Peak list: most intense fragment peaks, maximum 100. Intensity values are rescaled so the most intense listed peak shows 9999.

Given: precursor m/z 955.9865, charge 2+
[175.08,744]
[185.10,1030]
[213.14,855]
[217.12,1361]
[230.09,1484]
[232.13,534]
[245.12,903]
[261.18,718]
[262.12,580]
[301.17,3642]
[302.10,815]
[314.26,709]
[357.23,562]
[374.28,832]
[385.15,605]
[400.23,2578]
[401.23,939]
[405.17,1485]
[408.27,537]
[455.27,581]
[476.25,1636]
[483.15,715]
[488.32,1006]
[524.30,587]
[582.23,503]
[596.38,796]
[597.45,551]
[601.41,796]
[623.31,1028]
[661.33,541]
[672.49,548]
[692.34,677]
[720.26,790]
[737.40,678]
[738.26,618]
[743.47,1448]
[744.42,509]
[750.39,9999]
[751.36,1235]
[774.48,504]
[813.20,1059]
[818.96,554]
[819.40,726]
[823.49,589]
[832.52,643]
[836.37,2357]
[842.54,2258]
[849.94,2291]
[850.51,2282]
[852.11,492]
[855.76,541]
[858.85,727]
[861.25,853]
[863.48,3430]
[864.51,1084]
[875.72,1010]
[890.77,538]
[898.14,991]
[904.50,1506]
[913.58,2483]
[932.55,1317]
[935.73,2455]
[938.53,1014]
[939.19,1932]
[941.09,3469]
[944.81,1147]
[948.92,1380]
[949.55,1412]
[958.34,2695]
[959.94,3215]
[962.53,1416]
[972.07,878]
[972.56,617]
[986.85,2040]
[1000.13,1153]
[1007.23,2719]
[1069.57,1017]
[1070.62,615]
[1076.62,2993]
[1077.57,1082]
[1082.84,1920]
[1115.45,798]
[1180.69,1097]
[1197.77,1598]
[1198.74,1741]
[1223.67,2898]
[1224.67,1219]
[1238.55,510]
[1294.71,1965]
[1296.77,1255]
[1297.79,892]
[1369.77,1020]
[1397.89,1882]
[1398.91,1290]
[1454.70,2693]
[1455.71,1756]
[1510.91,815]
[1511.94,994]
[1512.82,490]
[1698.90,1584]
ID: IVPFC(+57.02)AFNVIPEWYR 99%
Chemical formula: C93H131N21O21S; Calculated monoisotopic mass: 1909.9549 Da; Precursor error: +1.8 ppm; Share of listed intensity explained: 31%; Cleavages seen: 10 of 14; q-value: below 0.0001; Protein: Radical SAM domain protein (Nmar_0115, A9A154); Protein's organism: Nitrosopumilus maritimus; Neutral mass: 1909.958 Da; Order not fixed by the main ion series: I1-V2, P3-F4, P11-E12, W13-Y14
Peak annotations:
mz,ion
175.08,y1
524.30,y3
750.39,y5
863.48,y6
962.53,y7
1076.62,y8
1223.67,y9
1294.71,y10
1454.70,y11
1698.90,y13
849.94,y13^2
213.14,b2
949.55,b8
932.55,b8-NH3
1369.77,b12-H2O
751.36,y5+i
864.51,y6+i
1077.57,y8+i
1224.67,y9+i
1455.71,y11+i

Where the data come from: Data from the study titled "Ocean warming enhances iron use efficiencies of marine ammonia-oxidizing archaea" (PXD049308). Sample from Nitrosopumilus maritimus SCM1. Recorded for this sample: strain: SCM1; material: whole cells; medium: trace metal clean medium with 1 mM ammonia. Enzyme used for proteolysis: trypsin. The instrument used was Orbitrap Fusion. Expect fragment mass errors of up to 0.5 m/z.